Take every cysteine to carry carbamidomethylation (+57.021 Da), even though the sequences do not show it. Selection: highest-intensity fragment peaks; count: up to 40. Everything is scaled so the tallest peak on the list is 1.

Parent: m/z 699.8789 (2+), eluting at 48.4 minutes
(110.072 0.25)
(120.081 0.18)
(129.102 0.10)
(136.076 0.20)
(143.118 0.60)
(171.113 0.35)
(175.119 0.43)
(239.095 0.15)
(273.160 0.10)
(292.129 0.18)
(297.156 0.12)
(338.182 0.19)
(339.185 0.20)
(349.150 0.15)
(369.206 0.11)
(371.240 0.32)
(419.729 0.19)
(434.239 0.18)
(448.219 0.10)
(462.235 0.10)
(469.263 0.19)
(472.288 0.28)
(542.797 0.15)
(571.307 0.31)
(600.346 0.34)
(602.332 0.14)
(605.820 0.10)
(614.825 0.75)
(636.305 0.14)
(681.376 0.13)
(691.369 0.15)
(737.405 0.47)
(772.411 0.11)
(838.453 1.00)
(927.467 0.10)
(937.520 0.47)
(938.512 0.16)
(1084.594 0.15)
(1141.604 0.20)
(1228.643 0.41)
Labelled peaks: y1 +R at 175.119, y3 +PV at 371.240, y4 +T at 472.288, y5 +Q at 600.346, y6 +H at 737.405, y6^2+ at 369.206, y7 +T at 838.453, y7^2+ at 419.729, y8 +V at 937.520, y8^2+ at 469.263, y9 +F at 1084.594, y9^2+ at 542.797, y10 +G at 1141.604, y10^2+ at 571.307, y11 +S at 1228.643, y11^2+ at 614.825, b2 +GI at 171.113, b5 +SGF at 462.235, b9 at 927.467, y11-H2O^2+ at 605.820, b4-H2O at 297.156, a2 at 143.118, a5 at 434.239, parent-NH3^2+ at 691.369, int(SGF) at 292.129, int(VTH) at 338.182, H immonium at 110.072, F immonium at 120.081
Peptide call: GISGFVTHQTPVR
Estimated probability: 99%
PTMs: none; Molecular formula: C62H99N19O18; Explained intensity: 83%; Bond coverage: 10 of 12; Taxon: Phaffia rhodozyma; Measured neutral mass: 1397.743 Da; Stretches of unproven order: G1-I2, P11-V12

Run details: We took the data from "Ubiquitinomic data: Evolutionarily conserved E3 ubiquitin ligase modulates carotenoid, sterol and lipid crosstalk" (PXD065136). Taxonomy: Phaffia rhodozyma. Conditions of this sample: strain: CBS 6938; material: cells; time: 12 h culture; extract: K-ε-GG ubiquitin remnant peptide enrichment. Digestion of the proteins employed trypsin. MS instrument: Q Exactive HF-X | fragmentation: HCD.